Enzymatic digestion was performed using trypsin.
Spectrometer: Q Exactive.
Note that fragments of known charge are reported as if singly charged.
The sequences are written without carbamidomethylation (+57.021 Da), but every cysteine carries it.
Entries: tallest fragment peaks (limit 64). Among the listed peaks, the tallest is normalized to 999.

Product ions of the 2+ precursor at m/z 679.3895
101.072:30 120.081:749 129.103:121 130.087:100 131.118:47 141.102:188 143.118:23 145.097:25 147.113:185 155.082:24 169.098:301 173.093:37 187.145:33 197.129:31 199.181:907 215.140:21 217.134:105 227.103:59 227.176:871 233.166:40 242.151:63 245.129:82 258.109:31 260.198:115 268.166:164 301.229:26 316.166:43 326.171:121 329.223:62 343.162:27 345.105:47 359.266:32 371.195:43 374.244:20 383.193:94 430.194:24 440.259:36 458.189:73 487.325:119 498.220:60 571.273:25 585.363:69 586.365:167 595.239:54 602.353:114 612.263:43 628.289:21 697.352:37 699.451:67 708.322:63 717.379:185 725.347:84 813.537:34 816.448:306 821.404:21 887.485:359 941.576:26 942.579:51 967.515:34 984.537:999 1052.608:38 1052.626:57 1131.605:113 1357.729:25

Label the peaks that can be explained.
y1 +K at 147.113 | y2 +L at 260.198 | y4 +NL at 487.325 | y5 +D at 602.353 | y6 +D at 717.379 | y7 +V at 816.448 | y8 +A at 887.485 | y9 +P at 984.537 | y10 +F at 1131.605 | b2 +LL at 227.176 | b3 +F at 374.244 | y1-H2O at 129.103 | y1-NH3 at 130.087 | y9-NH3 at 967.515 | a2 at 199.181 | internal PA-CO at 141.102 | internal PA at 169.098 | internal FP-CO at 217.134 | internal FP at 245.129 | internal PAV at 268.166 | internal FPA at 316.166 | internal DNL at 343.162 | internal DDN at 345.105 | internal PAVD at 383.193 | internal DDNL at 458.189 | internal PAVDD at 498.220 | internal PAVDDN at 612.263 | immonium F at 120.081

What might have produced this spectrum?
{"LLFPAVDDNLLK": "99%"}

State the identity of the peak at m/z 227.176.
The ion at m/z 227.176 is b2, corresponding to the first 2 residues (LL), charge 1+.

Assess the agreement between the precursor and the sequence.
That is an error of -0.6 ppm, since the calculated m/z is 679.3899.